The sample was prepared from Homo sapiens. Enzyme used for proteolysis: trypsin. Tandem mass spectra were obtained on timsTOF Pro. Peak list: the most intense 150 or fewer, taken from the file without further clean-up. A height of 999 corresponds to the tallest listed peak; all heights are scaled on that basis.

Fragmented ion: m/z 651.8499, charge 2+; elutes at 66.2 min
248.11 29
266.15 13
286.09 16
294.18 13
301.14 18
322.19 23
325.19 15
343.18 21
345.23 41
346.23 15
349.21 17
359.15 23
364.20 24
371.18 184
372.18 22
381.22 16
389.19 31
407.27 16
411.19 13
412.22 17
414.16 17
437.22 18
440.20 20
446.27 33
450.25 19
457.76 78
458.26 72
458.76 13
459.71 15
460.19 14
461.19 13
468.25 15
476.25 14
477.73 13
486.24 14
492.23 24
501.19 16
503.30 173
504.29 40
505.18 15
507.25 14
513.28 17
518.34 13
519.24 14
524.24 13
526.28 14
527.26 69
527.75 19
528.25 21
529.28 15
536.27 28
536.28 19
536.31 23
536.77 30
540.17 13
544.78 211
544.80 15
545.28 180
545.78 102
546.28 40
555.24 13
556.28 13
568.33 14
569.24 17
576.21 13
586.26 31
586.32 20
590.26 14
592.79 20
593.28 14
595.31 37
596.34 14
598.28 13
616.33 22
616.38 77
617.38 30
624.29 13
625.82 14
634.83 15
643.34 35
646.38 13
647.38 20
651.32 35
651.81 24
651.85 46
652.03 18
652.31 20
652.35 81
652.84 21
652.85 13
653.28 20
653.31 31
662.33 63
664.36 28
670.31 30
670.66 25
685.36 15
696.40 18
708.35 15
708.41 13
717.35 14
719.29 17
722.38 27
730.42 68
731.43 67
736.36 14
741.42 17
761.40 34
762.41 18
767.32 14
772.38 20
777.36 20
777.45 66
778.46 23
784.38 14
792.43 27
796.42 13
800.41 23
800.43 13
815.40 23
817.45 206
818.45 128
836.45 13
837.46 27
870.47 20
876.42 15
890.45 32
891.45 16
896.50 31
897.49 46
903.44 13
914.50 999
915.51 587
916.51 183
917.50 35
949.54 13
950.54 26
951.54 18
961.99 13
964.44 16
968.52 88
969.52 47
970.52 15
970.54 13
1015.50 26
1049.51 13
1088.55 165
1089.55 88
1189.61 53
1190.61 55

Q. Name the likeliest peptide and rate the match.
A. LTC(pam)PSNLGTGLR 99%

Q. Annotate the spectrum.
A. y9 (914.50), y9 13C (915.51), y10 2+ (544.78), y8 (817.45), b3-H2O (371.18), y9 13C2 (916.51), y10 2+ 13C (545.28), y5 (503.30), y10 (1088.55), y10 2+ 13C2 (545.78), y10 13C (1089.55), y9 2+ (457.76), y6 (616.38), y7 (730.42), y11 13C (1190.61), y11 (1189.61), y9-NH3 (897.49), y3 (345.23), y10 2+ 13C3 (546.28), y11 2+ (595.31), precursor-NH3 2+ (643.34), y4 (446.27), y9-H2O (896.50), b3 (389.19), y6 13C (617.38), y10-NH3 2+ 13C (536.77), y10-NH3 2+ (536.27), b10 (1015.50), b7 (800.41), b3-H2O 13C (372.18), internal-PSNL (412.22), y3 13C (346.23), b4 (486.24), internal-TC(pam)PS (460.19), y8-NH3 (800.43)